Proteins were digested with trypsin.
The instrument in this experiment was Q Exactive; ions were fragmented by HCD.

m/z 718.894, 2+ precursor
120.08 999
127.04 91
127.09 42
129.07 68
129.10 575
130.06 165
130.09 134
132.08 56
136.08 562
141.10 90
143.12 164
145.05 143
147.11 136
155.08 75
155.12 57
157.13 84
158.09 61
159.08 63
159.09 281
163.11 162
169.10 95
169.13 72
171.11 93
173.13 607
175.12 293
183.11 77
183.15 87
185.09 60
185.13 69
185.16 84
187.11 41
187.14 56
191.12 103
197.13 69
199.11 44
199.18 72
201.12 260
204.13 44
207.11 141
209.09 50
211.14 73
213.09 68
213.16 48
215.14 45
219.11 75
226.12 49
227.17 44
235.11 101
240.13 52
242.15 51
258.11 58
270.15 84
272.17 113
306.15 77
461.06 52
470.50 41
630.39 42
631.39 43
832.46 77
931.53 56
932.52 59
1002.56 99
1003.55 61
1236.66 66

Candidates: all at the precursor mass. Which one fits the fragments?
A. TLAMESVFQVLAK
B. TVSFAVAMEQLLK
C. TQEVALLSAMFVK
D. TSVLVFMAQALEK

Option B: TVSFAVAMEQLLK. The matched b and y ions number 2 for A, 6 for B, 1 for C and 1 for D.

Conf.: very high
Ions assigned:
120.08 → F immonium
173.13 → a2
129.10 → y1-H2O
201.12 → b2
147.11 → y1
130.09 → y1-NH3
1002.56 → y9
270.15 → b3-H2O
832.46 → y7
306.15 → int(SFA)
183.11 → b2-H2O
1236.66 → y11
931.53 → y8
242.15 → int(AVA)